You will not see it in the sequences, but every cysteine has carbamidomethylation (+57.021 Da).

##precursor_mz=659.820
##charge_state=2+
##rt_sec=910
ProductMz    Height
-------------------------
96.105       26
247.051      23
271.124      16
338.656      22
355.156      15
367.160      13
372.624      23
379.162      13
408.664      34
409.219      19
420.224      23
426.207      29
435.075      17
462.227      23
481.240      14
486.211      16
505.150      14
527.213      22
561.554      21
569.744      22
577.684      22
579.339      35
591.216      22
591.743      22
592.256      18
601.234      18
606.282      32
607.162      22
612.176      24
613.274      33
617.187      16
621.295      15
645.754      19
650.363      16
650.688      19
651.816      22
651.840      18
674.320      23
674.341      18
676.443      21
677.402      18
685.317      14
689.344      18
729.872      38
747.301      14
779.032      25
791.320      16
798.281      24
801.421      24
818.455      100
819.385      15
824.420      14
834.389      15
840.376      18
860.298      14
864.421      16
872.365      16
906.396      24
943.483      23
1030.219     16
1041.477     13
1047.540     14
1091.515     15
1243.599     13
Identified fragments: 579.339 (y5+) | 650.363 (y6+) | 801.421 (y8-NH3+) | 818.455 (y8+) | 1047.540 (y11+)
Putative peptide: DGVGGDPAAGLPHR
Confidence: 65%
Precursor neutral mass: 1317.625 Da

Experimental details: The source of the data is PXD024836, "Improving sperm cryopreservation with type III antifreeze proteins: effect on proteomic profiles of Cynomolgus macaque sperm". Recorded for this sample: organism: Macaca fascicularis; material: sperm. For digestion, trypsin was used. Acquisition was done on timsTOF Pro.